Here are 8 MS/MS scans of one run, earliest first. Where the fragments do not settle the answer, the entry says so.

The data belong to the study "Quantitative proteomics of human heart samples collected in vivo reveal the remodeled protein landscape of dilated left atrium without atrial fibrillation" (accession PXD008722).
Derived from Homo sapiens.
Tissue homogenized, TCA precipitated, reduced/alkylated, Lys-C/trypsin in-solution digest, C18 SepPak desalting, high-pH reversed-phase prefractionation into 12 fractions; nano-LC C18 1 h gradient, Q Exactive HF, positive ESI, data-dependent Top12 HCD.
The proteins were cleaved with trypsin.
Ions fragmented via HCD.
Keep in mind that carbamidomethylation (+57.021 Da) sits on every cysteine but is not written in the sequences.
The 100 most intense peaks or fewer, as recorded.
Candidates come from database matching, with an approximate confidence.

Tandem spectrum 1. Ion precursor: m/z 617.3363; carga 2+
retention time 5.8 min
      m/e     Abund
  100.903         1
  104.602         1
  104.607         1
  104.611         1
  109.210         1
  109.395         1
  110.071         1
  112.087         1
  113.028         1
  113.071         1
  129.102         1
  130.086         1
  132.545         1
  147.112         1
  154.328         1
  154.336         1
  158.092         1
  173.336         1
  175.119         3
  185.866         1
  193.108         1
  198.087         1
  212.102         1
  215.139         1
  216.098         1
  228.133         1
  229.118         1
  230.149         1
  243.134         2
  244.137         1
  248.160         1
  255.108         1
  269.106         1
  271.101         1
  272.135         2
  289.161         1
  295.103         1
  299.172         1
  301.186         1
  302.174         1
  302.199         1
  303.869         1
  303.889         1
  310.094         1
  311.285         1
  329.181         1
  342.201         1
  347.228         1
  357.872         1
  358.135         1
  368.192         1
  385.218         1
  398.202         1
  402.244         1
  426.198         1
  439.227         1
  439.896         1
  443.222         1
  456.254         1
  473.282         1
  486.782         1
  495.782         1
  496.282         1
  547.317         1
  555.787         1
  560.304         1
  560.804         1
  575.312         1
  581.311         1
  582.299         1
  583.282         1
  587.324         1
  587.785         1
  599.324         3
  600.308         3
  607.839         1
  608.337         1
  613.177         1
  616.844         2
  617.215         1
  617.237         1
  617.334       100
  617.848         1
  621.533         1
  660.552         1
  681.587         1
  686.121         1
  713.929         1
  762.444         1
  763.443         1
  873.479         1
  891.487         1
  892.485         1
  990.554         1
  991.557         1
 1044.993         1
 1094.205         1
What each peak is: no assignments
Best candidate: no confident match

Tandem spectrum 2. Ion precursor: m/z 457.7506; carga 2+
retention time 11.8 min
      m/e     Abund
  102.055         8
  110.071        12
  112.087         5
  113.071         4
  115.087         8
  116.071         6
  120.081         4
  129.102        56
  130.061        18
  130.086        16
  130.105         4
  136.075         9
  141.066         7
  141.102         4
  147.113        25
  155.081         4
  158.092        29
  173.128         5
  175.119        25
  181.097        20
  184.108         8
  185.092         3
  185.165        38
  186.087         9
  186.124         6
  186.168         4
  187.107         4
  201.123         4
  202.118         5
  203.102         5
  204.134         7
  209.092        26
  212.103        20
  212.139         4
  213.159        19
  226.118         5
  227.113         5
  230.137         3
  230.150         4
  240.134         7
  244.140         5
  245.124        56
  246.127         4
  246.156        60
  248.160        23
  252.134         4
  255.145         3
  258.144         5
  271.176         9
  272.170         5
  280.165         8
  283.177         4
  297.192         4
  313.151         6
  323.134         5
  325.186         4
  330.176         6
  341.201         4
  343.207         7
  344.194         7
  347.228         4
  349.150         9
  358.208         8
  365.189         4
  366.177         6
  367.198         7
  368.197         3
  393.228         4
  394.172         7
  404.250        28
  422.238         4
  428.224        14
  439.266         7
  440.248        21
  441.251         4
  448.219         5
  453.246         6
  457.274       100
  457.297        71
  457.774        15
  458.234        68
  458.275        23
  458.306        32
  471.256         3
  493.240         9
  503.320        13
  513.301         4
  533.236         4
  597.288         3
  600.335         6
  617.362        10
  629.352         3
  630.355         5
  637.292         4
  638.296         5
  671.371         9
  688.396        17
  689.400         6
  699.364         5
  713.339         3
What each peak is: 147.11 -> y1 +K | 248.16 -> y2 +T | 347.23 -> y3 +V | 404.25 -> y4 +G | 503.32 -> y5 +V | 617.36 -> y6 +N | 688.40 -> y7 +A | 393.23 -> y8^2 +P | 129.10 -> y1-H2O | 130.09 -> y1-NH3 | 230.15 -> y2-H2O | 600.34 -> y6-NH3 | 671.37 -> y7-NH3 | 209.09 -> b2-H2O | 394.17 -> b4-H2O | 493.24 -> b5-H2O | 102.06 -> a1 | 240.13 -> internal GVT-H2O | 258.14 -> internal GVT | 130.11 -> y1-H2O iso1 | 689.40 -> y7 iso1
Best candidate: EPANVGVTK
Conf.: confident
Runners-up: none
Intensity explained: 23%
Source protein: Tubulin polymerization-promoting protein family member 3 (TPPP3, Q9BW30)
Residues the ladder does not order: none

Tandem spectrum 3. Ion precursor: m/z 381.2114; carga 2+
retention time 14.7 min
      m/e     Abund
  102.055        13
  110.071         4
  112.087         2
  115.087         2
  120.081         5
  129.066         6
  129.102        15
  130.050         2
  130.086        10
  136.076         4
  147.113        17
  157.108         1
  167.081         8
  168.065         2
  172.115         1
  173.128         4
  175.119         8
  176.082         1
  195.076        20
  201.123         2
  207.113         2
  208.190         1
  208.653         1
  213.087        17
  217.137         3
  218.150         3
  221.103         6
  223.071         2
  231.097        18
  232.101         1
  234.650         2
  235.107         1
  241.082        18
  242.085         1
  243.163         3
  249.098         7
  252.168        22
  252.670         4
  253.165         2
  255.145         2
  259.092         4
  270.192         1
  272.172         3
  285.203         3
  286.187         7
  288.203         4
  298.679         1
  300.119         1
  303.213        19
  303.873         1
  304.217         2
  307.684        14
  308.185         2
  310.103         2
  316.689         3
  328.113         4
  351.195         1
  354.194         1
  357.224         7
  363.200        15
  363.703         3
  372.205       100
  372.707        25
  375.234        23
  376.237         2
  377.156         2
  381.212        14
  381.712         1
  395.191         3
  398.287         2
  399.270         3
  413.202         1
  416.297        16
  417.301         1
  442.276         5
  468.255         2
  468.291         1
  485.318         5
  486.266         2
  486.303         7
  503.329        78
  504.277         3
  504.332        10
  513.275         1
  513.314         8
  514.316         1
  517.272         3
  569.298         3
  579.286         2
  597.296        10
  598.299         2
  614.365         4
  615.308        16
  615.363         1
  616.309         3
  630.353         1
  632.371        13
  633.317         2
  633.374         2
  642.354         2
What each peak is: no assignments
Best candidate: unassigned

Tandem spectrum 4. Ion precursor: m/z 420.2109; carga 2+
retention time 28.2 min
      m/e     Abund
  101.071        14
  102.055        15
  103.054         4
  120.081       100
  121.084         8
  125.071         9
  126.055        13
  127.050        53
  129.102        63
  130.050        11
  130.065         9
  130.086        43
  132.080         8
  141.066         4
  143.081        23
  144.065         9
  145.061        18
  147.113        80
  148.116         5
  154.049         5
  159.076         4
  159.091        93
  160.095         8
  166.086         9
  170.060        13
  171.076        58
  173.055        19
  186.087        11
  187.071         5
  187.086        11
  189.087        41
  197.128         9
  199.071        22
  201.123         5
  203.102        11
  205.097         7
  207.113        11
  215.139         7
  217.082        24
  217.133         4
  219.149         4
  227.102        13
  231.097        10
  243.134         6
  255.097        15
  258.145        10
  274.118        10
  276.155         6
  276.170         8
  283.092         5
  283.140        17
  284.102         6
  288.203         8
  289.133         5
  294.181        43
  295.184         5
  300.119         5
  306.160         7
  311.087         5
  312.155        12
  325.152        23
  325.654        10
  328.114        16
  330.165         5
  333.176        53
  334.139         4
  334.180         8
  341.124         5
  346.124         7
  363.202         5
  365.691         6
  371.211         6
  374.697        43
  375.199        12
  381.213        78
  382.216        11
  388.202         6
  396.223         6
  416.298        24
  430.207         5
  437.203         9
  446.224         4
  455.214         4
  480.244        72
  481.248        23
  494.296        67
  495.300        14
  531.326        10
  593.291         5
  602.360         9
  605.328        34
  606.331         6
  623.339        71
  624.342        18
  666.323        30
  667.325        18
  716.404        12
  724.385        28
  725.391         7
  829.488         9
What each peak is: 147.11 -> y1 +K | 294.18 -> y2 +F | 494.30 -> y4 +SL | 623.34 -> y5 +E | 724.39 -> y6 +T | 217.08 -> b2 +DT | 346.12 -> b3 +E | 129.10 -> y1-H2O | 130.09 -> y1-NH3 | 276.17 -> y2-H2O | 605.33 -> y5-H2O | 199.07 -> b2-H2O | 328.11 -> b3-H2O | 189.09 -> a2 | 312.16 -> internal ESL-H2O | 330.17 -> internal ESL | 102.06 -> imm E | 120.08 -> imm F | 121.08 -> imm F iso1 | 148.12 -> y1 iso1 | 295.18 -> y2 iso1 | 495.30 -> y4 iso1 | 606.33 -> y5-H2O iso1 | 624.34 -> y5 iso1 | 725.39 -> y6 iso1
Best candidate: DTESLFK
Conf.: likely
Runners-up: none

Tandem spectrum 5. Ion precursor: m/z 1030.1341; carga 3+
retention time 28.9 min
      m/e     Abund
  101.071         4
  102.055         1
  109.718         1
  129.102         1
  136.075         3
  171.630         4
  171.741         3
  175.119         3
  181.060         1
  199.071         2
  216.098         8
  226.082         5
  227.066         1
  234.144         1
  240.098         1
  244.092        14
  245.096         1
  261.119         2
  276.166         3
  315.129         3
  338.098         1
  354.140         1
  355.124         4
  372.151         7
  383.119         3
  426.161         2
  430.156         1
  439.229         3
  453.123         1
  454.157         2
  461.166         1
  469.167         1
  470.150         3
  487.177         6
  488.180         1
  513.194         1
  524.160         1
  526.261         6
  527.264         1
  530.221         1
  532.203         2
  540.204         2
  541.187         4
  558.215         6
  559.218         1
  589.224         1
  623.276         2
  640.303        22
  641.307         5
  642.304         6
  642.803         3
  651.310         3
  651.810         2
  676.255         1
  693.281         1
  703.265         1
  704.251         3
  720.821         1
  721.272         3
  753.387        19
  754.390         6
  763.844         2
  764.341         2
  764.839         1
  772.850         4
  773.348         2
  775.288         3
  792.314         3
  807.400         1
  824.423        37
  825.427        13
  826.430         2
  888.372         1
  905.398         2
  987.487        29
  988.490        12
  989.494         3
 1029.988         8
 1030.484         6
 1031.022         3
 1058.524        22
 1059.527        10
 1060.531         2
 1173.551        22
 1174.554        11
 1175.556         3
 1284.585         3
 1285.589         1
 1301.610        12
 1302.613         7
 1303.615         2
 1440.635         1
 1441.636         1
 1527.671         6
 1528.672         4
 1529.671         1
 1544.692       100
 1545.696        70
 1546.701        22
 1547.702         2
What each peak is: no assignments
Best candidate: none found

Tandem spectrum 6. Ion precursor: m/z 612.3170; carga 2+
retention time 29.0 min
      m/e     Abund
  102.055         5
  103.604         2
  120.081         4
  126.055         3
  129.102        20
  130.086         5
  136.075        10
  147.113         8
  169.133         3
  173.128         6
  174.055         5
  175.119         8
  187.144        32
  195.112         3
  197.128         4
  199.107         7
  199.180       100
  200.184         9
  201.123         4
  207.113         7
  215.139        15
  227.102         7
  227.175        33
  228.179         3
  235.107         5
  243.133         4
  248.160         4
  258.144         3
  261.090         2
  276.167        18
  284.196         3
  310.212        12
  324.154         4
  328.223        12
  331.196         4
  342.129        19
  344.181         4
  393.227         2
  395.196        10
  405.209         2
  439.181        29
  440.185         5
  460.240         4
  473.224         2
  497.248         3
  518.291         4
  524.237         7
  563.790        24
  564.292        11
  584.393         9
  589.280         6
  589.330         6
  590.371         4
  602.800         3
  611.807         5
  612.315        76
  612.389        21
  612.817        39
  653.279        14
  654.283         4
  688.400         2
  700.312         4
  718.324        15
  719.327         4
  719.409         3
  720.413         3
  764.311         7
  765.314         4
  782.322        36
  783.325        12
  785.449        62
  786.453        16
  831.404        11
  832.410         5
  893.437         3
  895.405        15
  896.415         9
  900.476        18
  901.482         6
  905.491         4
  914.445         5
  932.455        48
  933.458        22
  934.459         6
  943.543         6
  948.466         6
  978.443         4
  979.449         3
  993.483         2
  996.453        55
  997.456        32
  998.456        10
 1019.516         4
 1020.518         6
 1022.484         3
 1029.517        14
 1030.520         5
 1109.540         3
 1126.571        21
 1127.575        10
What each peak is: 147.11 -> y1 +K | 248.16 -> y2 +T | 395.20 -> y3 +M[+15.9949] | 524.24 -> y4 +E | 653.28 -> y5 +E | 782.32 -> y6 +E | 895.41 -> y7 +L | 996.45 -> y8 +T | 1109.54 -> y9 +I | 227.18 -> b2 +LI | 328.22 -> b3 +T | 129.10 -> y1-H2O | 130.09 -> y1-NH3 | 331.20 -> y3-CH4SO | 460.24 -> y4-CH4SO | 589.28 -> y5-CH4SO | 718.32 -> y6-CH4SO | 764.31 -> y6-H2O | 831.40 -> y7-CH4SO | 932.46 -> y8-CH4SO | 978.44 -> y8-H2O | 310.21 -> b3-H2O | 199.18 -> a2 | 344.18 -> internal TLE | 473.22 -> internal TLEE | 102.06 -> imm E | 200.18 -> a2 iso1 | 228.18 -> b2 iso1 | 654.28 -> y5 iso1 | 719.33 -> y6-CH4SO iso1 | 765.31 -> y6-H2O iso1 | 783.33 -> y6 iso1 | 832.41 -> y7-CH4SO iso1 | 896.42 -> y7 iso1 | 933.46 -> y8-CH4SO iso1 | 934.46 -> y8-CH4SO iso2 | 979.45 -> y8-H2O iso1 | 997.46 -> y8 iso1 | 998.46 -> y8 iso2
Best candidate: LITLEEEM[+15.9949]TK picked at isotope +1
Conf.: probable
Runners-up: none
Intensity explained: 48%
Residues the ladder does not order: none

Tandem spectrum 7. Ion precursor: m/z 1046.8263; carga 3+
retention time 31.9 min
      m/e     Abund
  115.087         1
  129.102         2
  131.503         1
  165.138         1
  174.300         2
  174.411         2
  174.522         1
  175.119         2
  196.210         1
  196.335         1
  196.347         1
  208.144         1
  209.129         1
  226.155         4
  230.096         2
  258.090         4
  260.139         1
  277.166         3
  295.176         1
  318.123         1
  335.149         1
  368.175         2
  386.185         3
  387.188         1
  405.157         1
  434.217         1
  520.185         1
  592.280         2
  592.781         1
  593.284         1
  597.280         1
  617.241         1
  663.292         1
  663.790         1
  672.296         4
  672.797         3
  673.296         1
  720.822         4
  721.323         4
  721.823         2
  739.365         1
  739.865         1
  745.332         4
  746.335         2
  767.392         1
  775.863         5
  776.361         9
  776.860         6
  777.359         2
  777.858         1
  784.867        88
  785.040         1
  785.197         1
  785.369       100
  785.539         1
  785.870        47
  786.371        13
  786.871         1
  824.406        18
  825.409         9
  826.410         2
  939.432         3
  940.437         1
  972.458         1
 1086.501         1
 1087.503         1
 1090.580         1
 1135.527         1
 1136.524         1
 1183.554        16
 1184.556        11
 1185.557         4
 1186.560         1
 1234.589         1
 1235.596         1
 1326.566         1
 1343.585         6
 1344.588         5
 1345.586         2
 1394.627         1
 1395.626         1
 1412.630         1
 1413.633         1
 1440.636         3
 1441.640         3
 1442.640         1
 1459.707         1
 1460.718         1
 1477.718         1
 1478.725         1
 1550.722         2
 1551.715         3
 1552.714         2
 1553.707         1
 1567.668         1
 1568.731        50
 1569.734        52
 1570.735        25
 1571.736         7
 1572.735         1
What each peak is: no assignments
Best candidate: no peptide assigned

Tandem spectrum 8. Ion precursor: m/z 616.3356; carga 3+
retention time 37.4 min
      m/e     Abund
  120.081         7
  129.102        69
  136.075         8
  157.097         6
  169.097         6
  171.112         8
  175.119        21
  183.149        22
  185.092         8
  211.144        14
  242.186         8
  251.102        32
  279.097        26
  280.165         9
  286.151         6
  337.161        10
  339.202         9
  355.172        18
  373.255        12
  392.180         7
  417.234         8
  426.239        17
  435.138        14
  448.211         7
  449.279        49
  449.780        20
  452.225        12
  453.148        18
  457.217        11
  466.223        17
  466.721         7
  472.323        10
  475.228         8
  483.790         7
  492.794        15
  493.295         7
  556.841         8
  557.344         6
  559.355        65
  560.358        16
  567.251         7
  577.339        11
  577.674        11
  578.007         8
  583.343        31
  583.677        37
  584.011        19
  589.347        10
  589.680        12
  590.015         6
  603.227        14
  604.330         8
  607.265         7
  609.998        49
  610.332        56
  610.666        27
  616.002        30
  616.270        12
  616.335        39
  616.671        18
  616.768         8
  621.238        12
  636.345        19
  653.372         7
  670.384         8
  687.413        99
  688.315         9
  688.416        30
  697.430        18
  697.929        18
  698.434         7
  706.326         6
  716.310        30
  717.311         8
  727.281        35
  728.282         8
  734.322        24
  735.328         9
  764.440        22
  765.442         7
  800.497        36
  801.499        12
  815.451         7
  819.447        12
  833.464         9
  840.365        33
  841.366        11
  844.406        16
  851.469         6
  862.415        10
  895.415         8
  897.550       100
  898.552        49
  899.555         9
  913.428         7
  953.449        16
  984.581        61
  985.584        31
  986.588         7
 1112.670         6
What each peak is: no assignments
Best candidate: unassigned